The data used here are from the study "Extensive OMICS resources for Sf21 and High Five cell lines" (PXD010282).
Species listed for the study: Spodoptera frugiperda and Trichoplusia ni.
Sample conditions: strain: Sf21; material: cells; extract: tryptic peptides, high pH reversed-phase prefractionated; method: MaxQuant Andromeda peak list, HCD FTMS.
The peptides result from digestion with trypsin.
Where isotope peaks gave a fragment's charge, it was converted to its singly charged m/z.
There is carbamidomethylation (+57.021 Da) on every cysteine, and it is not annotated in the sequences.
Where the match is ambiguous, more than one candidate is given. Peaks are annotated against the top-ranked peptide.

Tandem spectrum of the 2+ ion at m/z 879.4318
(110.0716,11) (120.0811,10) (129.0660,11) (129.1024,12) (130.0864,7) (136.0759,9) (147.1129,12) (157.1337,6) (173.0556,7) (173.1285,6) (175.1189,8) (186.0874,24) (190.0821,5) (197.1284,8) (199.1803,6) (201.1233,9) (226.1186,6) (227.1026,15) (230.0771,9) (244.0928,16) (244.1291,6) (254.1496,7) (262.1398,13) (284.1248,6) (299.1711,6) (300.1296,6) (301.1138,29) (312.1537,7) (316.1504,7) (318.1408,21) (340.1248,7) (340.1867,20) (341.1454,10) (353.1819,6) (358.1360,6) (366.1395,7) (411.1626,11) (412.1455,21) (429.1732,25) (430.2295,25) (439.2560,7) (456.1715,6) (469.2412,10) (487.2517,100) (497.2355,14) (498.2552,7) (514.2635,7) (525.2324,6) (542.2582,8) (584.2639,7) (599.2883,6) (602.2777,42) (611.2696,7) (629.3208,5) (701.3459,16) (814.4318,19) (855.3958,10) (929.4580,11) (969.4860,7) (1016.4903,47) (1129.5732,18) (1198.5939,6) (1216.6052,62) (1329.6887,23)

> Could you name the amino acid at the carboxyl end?
Lysine, written K.

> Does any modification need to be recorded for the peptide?
The answer is no.

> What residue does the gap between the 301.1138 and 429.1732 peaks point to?
Spacing 128.0594 -> glutamine (Q), residue mass 128.0586.

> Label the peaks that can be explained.
147.1129 → y1
262.1398 → y2
430.2295 → y4
487.2517 → y5
602.2777 → y6
701.3459 → y7
814.4318 → y8
929.4580 → y9
1016.4903 → y10
1129.5732 → y11
1216.6052 → y12
1329.6887 → y13
129.0660 → b2
244.0928 → b3
301.1138 → b4
429.1732 → b5
542.2582 → b6
129.1024 → y1-H2O
130.0864 → y1-NH3
244.1291 → y2-H2O
316.1504 → y3-NH3
469.2412 → y5-H2O
584.2639 → y6-H2O
1198.5939 → y12-H2O
411.1626 → b5-H2O
412.1455 → b5-NH3
525.2324 → b6-NH3
514.2635 → a6
173.0556 → internal GD
173.1285 → internal IS-CO
186.0874 → internal GQ
201.1233 → internal IS
226.1186 → internal GPA
230.0771 → internal GDG
284.1248 → internal PAD
299.1711 → internal GQI
341.1454 → internal DGPA
358.1360 → internal GDGQ

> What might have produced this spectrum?
AGDGQISISDLVDGPADK (0.99)

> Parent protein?
Alpha-mannosidase (LOC118275542, A0A9R0DQQ8, Spodoptera frugiperda), residues 1114 to 1131; the same sequence is also encoded elsewhere (other genes: 1).

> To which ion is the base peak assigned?
At m/z 487.2517: y5, corresponding to the last 5 residues (GPADK), charge 1+.